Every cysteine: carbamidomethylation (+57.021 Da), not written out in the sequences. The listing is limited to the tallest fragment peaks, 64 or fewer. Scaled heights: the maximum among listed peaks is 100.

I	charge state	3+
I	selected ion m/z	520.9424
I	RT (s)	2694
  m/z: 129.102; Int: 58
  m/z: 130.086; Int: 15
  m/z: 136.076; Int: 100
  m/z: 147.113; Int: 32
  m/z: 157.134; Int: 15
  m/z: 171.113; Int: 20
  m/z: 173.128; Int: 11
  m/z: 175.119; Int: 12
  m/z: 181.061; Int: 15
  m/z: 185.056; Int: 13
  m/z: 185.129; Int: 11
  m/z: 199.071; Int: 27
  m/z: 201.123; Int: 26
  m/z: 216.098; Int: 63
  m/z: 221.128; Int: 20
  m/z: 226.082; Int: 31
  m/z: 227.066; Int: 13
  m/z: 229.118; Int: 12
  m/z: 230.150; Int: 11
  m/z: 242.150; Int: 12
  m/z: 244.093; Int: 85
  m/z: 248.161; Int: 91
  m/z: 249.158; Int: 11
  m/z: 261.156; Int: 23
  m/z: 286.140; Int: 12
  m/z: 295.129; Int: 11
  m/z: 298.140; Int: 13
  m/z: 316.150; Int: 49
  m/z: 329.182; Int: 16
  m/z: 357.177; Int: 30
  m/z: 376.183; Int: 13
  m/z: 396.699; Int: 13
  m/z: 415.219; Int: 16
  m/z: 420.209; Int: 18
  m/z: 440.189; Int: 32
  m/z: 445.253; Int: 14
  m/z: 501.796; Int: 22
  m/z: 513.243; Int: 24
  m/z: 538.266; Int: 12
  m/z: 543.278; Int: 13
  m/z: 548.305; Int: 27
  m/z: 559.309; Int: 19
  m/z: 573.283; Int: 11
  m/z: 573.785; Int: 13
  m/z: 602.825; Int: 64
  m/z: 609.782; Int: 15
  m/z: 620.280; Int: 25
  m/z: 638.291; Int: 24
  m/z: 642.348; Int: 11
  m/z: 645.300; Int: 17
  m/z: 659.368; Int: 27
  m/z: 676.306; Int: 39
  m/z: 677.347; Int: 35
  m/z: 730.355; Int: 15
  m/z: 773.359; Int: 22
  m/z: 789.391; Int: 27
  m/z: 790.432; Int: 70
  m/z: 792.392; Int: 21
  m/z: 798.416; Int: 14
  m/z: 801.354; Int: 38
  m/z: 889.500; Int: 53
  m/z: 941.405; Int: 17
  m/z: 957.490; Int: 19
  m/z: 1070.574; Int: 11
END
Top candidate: NELSDIVLEKGDTK - confident
Modifications: none
Elemental formula: C66H113N17O26
Calculated monoisotopic mass: 1559.8043 Da
Intensity explained: 55%
Bond coverage: 11 of 13
Residues whose order the peaks leave open: N1-E2, G11-D12
Peak identities: 129.102 = y1-18 | 130.086 = y1-17 | 147.113 = y1 | 173.128 = internal-LS-28 | 201.123 = internal-LS | 216.098 = a2 | 226.082 = b2-18 | 227.066 = b2-17 | 229.118 = internal-DI | 230.150 = y2-18 | 244.093 = b2 | 248.161 = y2 | 298.140 = internal-LSD-18 | 316.150 = internal-LSD | 329.182 = a3 | 357.177 = b3 | 415.219 = internal-SDIV | 420.209 = y4 | 445.253 = y8(2+) | 501.796 = y9(2+) | 548.305 = y5 | 559.309 = y10(2+) | 602.825 = y11(2+) | 659.368 = y12(2+) | 677.347 = y6 | 790.432 = y7 | 889.500 = y8

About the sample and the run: Species in the dataset: Sulfurospirillum multivorans and Sulfurospirillum cavolei NBRC 109482. Sample conditions: material: cells; extract: crude extract, short SDS gel cleanup. Proteins were digested with trypsin. Recorded with HCD fragmentation (instrument: Orbitrap Fusion).